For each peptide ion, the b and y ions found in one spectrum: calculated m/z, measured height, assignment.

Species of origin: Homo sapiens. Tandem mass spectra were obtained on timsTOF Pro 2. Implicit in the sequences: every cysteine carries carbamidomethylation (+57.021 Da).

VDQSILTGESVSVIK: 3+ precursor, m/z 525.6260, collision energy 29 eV
{343.161, 292}[b3+] {359.265, 641}[y3+] {409.735, 510}[y8++] {430.193, 208}[b4+] {446.297, 349}[y4+]
{460.258, 453}[y9++] {543.277, 354}[b5+] {545.366, 370}[y5+] {632.398, 901}[y6+] {656.361, 318}[b6+]
{757.409, 250}[b7+] {761.440, 599}[y7+] {814.430, 281}[b8+] {818.462, 1000}[y8+] {919.509, 818}[y9+]
{1030.505, 68}[b10+] {1032.594, 406}[y10+] {1145.678, 266}[y11+]

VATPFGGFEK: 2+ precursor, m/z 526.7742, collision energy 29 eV
{272.160, 550}[b3+] {480.245, 529}[y4+] {537.267, 686}[y5+] {684.335, 1000}[y6+] {781.388, 921}[y7+]
{882.436, 779}[y8+] {906.436, 436}[b9+] {953.473, 457}[y9+]

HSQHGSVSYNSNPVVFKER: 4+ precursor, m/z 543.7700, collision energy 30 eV
{245.611, 487}[b4++] {304.162, 158}[y2+] {317.638, 190}[b6++] {339.700, 475}[y5++] {353.157, 494}[b3+]
{367.172, 342}[b7++] {410.688, 1000}[b8++] {432.257, 468}[y3+] {437.761, 924}[y7++] {490.216, 374}[b4+]
{492.220, 481}[b9++] {538.298, 665}[y9++] {547.237, 297}[b5+] {549.242, 570}[b10++] {579.325, 418}[y4+]
{592.758, 285}[b11++] {595.320, 177}[y10++] {634.269, 557}[b6+] {649.779, 297}[b12++] {676.852, 411}[y11++]
{678.393, 487}[y5+] {720.367, 614}[y12++] {733.338, 361}[b7+] {777.462, 424}[y6+] {820.370, 171}[b8+]
{874.515, 576}[y7+] {983.433, 215}[b9+] {1075.589, 367}[y9+] {1097.476, 323}[b10+] {1184.508, 158}[b11+]

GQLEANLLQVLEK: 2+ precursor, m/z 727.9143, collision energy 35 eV
{299.171, 370}[b3+] {389.239, 582}[y3+] {428.214, 322}[b4+] {488.308, 215}[y4+] {499.251, 259}[b5+]
{616.366, 1000}[y5+] {726.378, 526}[b7+] {729.451, 641}[y6+] {839.462, 352}[b8+] {842.535, 452}[y7+]
{956.578, 871}[y8+] {967.521, 200}[b9+] {1027.615, 163}[y9+] {1066.589, 193}[b10+] {1156.657, 441}[y10+]
{1179.673, 104}[b11+] {1269.741, 385}[y11+] {1308.716, 133}[b12+]

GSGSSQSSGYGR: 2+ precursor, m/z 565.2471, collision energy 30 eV
{232.140, 654}[y2+] {452.225, 641}[y4+] {539.257, 961}[y5+] {591.237, 692}[b7+] {626.289, 1000}[y6+]
{678.269, 436}[b8+] {754.348, 526}[y7+] {841.380, 974}[y8+] {898.354, 731}[b10+] {928.412, 628}[y9+]
{955.375, 731}[b11+] {985.433, 910}[y10+]

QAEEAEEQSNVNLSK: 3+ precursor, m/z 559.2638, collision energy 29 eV
{234.145, 123}[y2+] {329.146, 425}[b3+] {347.229, 102}[y3+] {445.241, 190}[y8++] {458.188, 39}[b4+]
{461.272, 238}[y4+] {509.762, 141}[y9++] {529.225, 260}[b5+] {560.340, 344}[y5+] {574.283, 117}[y10++]
{658.268, 293}[b6+] {674.383, 362}[y6+] {761.415, 1000}[y7+] {787.310, 205}[b7+] {889.474, 268}[y8+]
{915.369, 70}[b8+] {1002.401, 130}[b9+] {1018.516, 88}[y9+] {1116.444, 76}[b10+] {1147.559, 43}[y10+]
{1329.555, 81}[b12+]

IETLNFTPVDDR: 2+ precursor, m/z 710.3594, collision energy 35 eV
{243.134, 165}[b2+] {290.146, 292}[y2+] {344.182, 387}[b3+] {457.266, 57}[b4+] {504.241, 410}[y4+]
{571.309, 368}[b5+] {601.294, 797}[y5+] {702.342, 1000}[y6+] {718.377, 330}[b6+] {819.425, 278}[b7+]
{849.410, 778}[y7+] {963.453, 674}[y8+] {1015.546, 123}[b9+] {1076.537, 373}[y9+] {1177.585, 302}[y10+]
{1306.627, 292}[y11+]

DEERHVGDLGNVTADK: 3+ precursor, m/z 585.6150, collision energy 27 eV
{262.140, 117}[y2+] {333.177, 127}[y3+] {334.143, 52}[b5++] {374.119, 286}[b3+] {383.678, 52}[b6++]
{409.224, 301}[y8++] {412.188, 413}[b7++] {434.225, 291}[y4+] {469.702, 831}[b8++] {526.244, 244}[b9++]
{530.221, 268}[b4+] {533.293, 305}[y5+] {544.783, 235}[y11++] {554.755, 352}[b10++] {611.776, 286}[b11++]
{647.336, 47}[y6+] {661.310, 1000}[b12++] {667.279, 648}[b5+] {691.363, 441}[y13++] {704.357, 333}[y7+]
{747.353, 253}[b14++] {755.884, 277}[y14++] {766.348, 216}[b6+] {804.866, 230}[b15++] {817.441, 164}[y8+]
{932.468, 333}[y9+] {938.396, 225}[b8+] {989.490, 286}[y10+] {1088.558, 188}[y11+] {1108.502, 61}[b10+]
{1222.545, 113}[b11+] {1321.613, 169}[b12+]